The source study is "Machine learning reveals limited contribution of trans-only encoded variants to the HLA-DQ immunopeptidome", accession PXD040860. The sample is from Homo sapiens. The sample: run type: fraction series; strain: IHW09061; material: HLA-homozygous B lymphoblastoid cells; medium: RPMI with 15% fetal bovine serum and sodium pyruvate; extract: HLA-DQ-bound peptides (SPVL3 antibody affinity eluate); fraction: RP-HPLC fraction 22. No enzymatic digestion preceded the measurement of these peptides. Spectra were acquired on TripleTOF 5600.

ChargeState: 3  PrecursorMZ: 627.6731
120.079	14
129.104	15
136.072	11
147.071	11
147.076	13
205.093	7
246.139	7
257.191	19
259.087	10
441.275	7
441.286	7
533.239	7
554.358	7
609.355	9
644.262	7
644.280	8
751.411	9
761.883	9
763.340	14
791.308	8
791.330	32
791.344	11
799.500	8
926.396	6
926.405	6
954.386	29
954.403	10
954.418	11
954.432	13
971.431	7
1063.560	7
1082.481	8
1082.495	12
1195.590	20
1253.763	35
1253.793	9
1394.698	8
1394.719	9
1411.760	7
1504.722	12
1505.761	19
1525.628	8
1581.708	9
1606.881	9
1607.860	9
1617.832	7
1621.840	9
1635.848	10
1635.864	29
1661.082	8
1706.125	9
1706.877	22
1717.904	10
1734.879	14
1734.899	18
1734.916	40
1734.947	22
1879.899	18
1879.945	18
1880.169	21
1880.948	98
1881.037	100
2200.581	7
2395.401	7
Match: DDREQFYKIAKQIVQ
Confidence: near certain, 99%
Elemental formula: C84H133N23O26; Calculated mass: 1879.9792 Da; Share of listed intensity explained: 23%; Backbone bonds with an ion: 8 of 14; Taxon: Homo sapiens; Observed mass: 1879.997 Da; Order taken from the database: D1-Q5, I9-K11
Fragment ions:
ion	m/z
y1	147.076
y7	799.500
b5	644.262
b6	791.330
b7	954.403
b8	1082.495
b11	1394.698
b12²⁺	761.883
b13	1635.848
b14	1734.916
b8-NH3²⁺	533.239
b13-H2O	1617.832
b14-NH3	1717.904
a6	763.340
a7	926.396
a13	1607.860
int. IAKQ	441.286
F immonium	120.079